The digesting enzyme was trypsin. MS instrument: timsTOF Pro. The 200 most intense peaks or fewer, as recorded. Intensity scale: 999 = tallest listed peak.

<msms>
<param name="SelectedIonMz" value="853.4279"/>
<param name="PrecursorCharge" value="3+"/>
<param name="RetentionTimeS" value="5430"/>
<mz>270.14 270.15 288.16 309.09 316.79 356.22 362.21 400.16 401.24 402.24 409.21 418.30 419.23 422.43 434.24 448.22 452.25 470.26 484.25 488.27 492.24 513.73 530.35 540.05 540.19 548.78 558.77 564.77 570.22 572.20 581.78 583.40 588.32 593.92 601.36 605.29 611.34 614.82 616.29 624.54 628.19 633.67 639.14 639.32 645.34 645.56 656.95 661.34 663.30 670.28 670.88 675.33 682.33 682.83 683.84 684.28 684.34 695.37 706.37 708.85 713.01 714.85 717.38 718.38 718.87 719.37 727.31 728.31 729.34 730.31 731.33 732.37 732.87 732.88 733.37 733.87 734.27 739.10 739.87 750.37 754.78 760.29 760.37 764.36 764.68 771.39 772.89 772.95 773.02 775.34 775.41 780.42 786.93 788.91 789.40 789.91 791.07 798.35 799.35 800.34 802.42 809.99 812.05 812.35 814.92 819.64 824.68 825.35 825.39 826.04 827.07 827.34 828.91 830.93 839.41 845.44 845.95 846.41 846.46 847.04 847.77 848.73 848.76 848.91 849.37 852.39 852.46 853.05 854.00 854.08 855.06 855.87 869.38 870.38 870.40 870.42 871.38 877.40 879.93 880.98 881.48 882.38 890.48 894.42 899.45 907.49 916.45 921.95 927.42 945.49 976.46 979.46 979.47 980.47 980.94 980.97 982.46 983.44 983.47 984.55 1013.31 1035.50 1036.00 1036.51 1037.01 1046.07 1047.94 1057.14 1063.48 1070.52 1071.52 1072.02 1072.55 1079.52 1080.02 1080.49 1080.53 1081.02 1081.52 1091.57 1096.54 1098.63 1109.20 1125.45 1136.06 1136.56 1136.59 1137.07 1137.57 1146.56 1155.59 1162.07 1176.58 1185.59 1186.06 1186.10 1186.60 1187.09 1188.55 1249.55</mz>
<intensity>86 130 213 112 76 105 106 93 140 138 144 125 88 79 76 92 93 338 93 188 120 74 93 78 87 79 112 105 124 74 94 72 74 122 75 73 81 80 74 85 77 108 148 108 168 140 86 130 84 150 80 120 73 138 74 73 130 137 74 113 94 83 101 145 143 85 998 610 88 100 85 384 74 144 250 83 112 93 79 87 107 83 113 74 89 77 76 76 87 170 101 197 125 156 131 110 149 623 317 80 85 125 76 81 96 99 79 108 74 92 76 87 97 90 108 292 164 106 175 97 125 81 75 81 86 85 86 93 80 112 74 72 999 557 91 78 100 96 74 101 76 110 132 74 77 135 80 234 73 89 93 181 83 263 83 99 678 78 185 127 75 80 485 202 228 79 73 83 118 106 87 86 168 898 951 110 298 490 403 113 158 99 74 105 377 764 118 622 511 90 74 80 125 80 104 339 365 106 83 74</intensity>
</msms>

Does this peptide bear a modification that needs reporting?
Affirmative: propionamide on C20.

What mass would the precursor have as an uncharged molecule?
Multiplying (m/z − 1.00728) by 3 gives a neutral mass of 2557.262 Da.

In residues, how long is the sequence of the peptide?
Peptide length = 23 residues.

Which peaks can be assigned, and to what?
409.21: y3; 670.28: y5; 727.31: y6; 798.35: y7; 869.38: y8; 982.46: y9; 760.37: y14++; 828.91: y15++; 921.95: y16++; 979.46: y17++; 1036.00: y18++; 1079.52: y19++; 1136.06: y20++; 1185.59: y21++; 288.16: b3; 401.24: b4; 488.27: b5; 601.36: b6; 1136.56: b10; 682.83: b12++; 732.37: b13++; 788.91: b14++; 845.44: b15++; 880.98: b16++; 1070.52: y19-H2O++; 1176.58: y21-H2O++; 270.15: b3-H2O; 470.26: b5-H2O; 907.49: b17-H2O++; 847.77: p-NH3+++; 728.31: y6 isotope; 732.88: b13++ isotope; 799.35: y7 isotope; 845.95: b15++ isotope; 846.46: b15++ 2nd isotope; 870.38: y8 isotope; 871.38: y8 2nd isotope; 881.48: b16++ isotope; 983.47: y9 isotope; 1036.51: y18++ isotope; 1037.01: y18++ 2nd isotope; 1080.02: y19++ isotope; 1080.53: y19++ 2nd isotope; 1137.57: b10 isotope

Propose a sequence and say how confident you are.
1. STVLSLDWHPNNVLLAAGSC[Propionamide]DFK [99%]

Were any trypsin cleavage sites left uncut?
No site was missed.

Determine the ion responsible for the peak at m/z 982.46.
The ion observed at m/z 982.46 is y9. It represents the last 9 residues (LAAGSCDFK), charge 1+.